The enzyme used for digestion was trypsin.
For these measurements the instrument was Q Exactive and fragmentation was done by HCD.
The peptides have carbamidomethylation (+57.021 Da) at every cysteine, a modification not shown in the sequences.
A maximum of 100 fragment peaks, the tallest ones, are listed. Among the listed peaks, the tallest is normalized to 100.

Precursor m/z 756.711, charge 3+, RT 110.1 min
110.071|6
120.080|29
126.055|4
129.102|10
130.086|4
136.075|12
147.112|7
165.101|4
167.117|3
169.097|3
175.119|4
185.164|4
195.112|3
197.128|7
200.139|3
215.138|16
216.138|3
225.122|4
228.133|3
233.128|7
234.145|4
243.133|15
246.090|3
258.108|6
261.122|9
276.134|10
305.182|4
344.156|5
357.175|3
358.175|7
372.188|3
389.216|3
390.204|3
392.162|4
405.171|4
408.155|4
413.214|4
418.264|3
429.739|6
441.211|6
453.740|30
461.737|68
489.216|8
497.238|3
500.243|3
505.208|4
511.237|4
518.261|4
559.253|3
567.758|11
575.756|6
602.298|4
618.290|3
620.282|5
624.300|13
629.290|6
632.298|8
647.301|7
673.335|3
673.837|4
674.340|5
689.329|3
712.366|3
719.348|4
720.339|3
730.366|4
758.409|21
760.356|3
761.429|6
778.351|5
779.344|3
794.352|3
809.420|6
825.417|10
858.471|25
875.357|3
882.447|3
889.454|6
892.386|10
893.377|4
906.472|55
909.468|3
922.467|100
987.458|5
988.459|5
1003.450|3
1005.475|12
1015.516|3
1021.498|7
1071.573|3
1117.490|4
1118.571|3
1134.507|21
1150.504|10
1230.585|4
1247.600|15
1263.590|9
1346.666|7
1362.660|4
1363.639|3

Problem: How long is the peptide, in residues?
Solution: 19 residues in total.

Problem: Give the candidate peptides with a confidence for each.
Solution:
  ELFQEMNIELVPPYM(+15.99)IASK (0.99)

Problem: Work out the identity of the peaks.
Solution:
  120.080 Imm-F
  129.102 y1-18
  130.086 y1-17
  136.075 Imm-Y
  147.112 y1
  167.117 internal PP-28
  195.112 internal PP
  197.128 internal VP
  200.139 internal NI-28
  215.138 a2
  216.138 y2-18
  225.122 b2-18
  228.133 internal NI
  233.128 internal PY-28
  234.145 y2
  243.133 b2
  246.090 internal MN
  258.108 internal QE
  261.122 internal PY
  276.134 internal FQ
  305.182 y3
  357.175 internal NIE
  358.175 internal PPY
  372.188 b3-18
  389.216 internal LFQ
  390.204 b3
  413.214 y7(2+)
  418.264 y4
  429.739 y8-64(2+)
  461.737 y8(2+)
  500.243 b4-18
  505.208 internal PPYM(+15.99)
  518.261 b4
  629.290 b5-18
  647.301 b5
  689.329 internal PPYM(+15.99)IA
  778.351 b6
  825.417 y7
  858.471 y8-64
  875.357 b7-17
  892.386 b7
  922.467 y8
  987.458 b8-18
  988.459 b8-17
  1005.475 b8
  1117.490 b9-17
  1134.507 b9
  1230.585 b10-17
  1247.600 b10
  1346.666 b11

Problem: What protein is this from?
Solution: Actin-like protein 6A (ACTL6A, O96019), residues 208 to 226.

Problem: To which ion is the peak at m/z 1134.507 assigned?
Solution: m/z 1134.507 is labelled b9, which refers to the first 9 residues (ELFQEMNIE), charge 1+.

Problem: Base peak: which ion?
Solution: mz=922.467; ion=y8; description=the last 8 residues (PPYMIASK), charge 1+